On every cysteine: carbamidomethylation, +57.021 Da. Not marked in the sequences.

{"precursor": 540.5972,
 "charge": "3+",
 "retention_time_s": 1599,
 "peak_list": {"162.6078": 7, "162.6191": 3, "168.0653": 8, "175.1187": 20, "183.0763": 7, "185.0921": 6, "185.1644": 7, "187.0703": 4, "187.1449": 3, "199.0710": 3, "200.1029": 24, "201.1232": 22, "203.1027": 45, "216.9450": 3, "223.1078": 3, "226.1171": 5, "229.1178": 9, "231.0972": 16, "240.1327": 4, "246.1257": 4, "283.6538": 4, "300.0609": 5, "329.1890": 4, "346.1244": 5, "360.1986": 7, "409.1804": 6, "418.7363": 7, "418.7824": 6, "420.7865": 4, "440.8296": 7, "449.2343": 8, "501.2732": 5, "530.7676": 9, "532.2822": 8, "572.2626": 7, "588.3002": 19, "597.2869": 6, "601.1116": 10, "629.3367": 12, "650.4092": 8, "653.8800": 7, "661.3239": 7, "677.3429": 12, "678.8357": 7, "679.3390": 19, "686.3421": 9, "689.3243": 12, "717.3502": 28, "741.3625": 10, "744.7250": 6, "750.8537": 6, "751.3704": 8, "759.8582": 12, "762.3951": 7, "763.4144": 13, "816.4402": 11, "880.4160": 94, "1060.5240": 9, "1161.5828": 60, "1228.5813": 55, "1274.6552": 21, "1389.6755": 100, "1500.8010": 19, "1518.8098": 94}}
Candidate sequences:
1. TEDLTDEEKLNNAK: fairly confident
Elemental formula: C66H110N18O29 | Precursor error: +0.7 ppm | Matched intensity: 32% | Cleavages seen: 5 of 13 | Precursor neutral mass: 1618.770 Da
Assigned peaks: 201.1232 is y(2)-17, 203.1027 is a(2), 231.0972 is b(2), 346.1244 is b(3), 530.7676 is y(9)^2, 686.3421 is y(12)-18^2, 750.8537 is y(13)-18^2, 759.8582 is y(13)^2, 1060.5240 is y(9), 1161.5828 is y(10), 1274.6552 is y(11), 1389.6755 is y(12)

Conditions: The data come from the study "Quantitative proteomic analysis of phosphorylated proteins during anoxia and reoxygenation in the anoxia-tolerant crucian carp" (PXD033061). Species: Carassius carassius. The protein sample was treated with trypsin for digestion. Which instrument? Q Exactive.